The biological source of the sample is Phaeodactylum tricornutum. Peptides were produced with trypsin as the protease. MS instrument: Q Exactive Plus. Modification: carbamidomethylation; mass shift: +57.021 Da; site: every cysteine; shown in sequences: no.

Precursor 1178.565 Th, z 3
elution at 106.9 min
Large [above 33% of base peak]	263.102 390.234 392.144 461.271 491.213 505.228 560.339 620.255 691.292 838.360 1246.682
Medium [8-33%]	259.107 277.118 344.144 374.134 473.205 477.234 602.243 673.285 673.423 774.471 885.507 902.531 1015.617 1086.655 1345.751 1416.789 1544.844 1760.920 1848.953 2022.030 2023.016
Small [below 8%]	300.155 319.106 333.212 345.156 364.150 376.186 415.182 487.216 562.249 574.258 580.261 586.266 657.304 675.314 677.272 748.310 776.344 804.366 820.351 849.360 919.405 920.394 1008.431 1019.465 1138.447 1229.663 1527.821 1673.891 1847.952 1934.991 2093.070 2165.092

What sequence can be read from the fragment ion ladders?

Precursor (3+) at m/z 1178.565: neutral mass 3532.673 Da.

y ladder, read from the C-terminal end, beginning with water plus a proton (19.018):
y? 333.212: +314.194 = a mass that would fit K + W
y? 390.234: +57.022 = G
y? 461.271: +71.037 = A
y? 560.339: +99.068 = V
y? 673.423: +113.084 = L/I
y? 774.471: +101.048 = T
y? 902.531: +128.060 = Q
y? 1015.617: +113.086 = L/I
y? 1086.655: +71.038 = A
y? 1246.682: +160.027 = C(+57.02)
y? 1345.751: +99.069 = V
y? 1416.789: +71.038 = A
y? 1544.844: +128.055 = Q
y? 1673.891: +129.047 = E
y? 1760.920: +87.029 = S
y? 1847.952: +87.032 = S
y? 1934.991: +87.039 = S
y? 2022.030: +87.039 = S
Delta (MH+ - last y): 1511.65 = a gap that this step does not resolve

The b ladder begins at 1.007 (a proton) and is read from the N-terminus:
b2 277.118: +276.111 = a mass that would fit E + F
b3 392.144: +115.026 = D
b4 505.228: +113.084 = L/I
b5 620.255: +115.027 = D
b6 691.292: +71.037 = A
b7 838.360: +147.068 = F

Between the cleavages of b 838.360 and y 2022.030, by the precursor mass: 674.30 = a gap that this step does not resolve

Sequence with mass gaps: {276.111}DLDAF{674.30}SSSSEQAVCALQTLVAG{314.194}. L stands for leucine or isoleucine, which have the same mass.

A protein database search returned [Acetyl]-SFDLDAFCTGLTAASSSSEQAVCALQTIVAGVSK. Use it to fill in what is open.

[Acetyl]-SF accounts for the 276.111 gap (calc. 276.111).
C[Carbamidomethyl]TGLTAA accounts for the 674.30 gap (calc. 674.306).
VSK accounts for the 314.194 gap (calc. 314.195).
Whole peptide: calculated 3532.670 Da, measured 3532.673.

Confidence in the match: almost certain
Fragment matches: 259.107 b2-H2O+, 263.102 int(FD), 277.118 b2+, 300.155 int(LDA), 319.106 int(CTG), 333.212 y3+, 344.144 int(DLD), 345.156 int(CAL), 364.150 a3+, 374.134 b3-H2O+, 376.186 int(FDL), 390.234 y4+, 392.144 b3+, 415.182 int(DLDA), 461.271 y5+, 477.234 a4+, 487.216 b4-H2O+, 491.213 int(FDLD), 505.228 b4+, 560.339 y6+, 602.243 b5-H2O+, 620.255 b5+, 673.285 b6-H2O+, 673.423 y7+, 691.292 b6+, 774.471 y8+, 820.351 b7-H2O+, 838.360 b7+, 885.507 y9-NH3+, 902.531 y9+, 1015.617 y10+, 1086.655 y11+, 1138.447 b10-H2O+, 1229.663 y12-NH3+, 1246.682 y12+, 1345.751 y13+, 1416.789 y14+, 1527.821 y15-NH3+, 1544.844 y15+, 1673.891 y16+, 1760.920 y17+, 1847.952 y18+, 1848.953 y18+ isotope, 1934.991 y19+, 2022.030 y20+